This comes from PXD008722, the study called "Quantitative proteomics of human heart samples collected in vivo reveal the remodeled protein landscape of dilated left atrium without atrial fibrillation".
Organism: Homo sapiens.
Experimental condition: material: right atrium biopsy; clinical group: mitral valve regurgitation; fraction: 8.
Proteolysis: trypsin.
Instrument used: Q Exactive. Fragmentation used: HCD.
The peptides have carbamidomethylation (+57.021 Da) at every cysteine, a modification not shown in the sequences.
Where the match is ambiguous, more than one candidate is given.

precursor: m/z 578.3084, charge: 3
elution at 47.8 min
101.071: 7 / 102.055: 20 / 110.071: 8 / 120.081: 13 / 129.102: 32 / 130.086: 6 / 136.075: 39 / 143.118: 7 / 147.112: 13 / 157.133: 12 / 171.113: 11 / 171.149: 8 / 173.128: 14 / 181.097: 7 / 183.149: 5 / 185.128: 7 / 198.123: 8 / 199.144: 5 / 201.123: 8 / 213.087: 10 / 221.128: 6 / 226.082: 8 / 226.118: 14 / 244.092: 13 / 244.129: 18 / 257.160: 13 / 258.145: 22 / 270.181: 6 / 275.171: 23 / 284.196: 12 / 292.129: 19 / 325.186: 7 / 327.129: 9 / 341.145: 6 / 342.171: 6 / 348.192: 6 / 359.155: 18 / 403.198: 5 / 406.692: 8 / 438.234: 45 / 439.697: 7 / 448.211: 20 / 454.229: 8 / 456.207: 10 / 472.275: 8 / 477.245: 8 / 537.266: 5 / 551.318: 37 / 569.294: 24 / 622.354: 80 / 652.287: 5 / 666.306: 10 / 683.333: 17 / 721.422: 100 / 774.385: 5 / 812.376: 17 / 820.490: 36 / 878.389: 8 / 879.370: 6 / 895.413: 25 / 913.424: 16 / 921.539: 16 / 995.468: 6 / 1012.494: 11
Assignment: N(deam)KDPLNETVVALYQK (secure)
Modified residues: deamidation on N1
Calculated mass: 1731.9043 Da
Precursor error: -0.5 ppm
Bonds covered: 13 of 14
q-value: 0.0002
Peak labels: 147.112 y1+; 275.171 y2+; 438.234 y3+; 551.318 y4+; 622.354 y5+; 721.422 y6+; 820.490 y7+; 921.539 y8+; 244.129 b2+; 359.155 b3+; 456.207 b4+; 569.294 b5+; 683.333 b6+; 342.171 b6++; 812.376 b7+; 406.692 b7++; 913.424 b8+; 1012.494 b9+; 129.102 y1-H2O+; 130.086 y1-NH3+; 257.160 y2-H2O+; 258.145 y2-NH3+; 226.118 b2-H2O+; 341.145 b3-H2O+; 666.306 b6-NH3+; 895.413 b8-H2O+; 448.211 b8-H2O++; 995.468 b9-NH3+; 143.118 VA-CO internal; 157.133 AL-CO internal; 171.113 VA internal; 171.149 VV-CO internal; 173.128 TV-CO internal; 185.128 AL internal; 199.144 VV internal; 201.123 TV internal; 213.087 DP internal; 226.082 NE-H2O internal; 244.092 NE internal; 270.181 VVA internal; 284.196 VAL internal; 292.129 YQ internal; 325.186 PLN internal; 348.192 ALY internal; 454.229 PLNE internal; 101.071 immonium Q; 102.055 immonium E; 136.075 immonium Y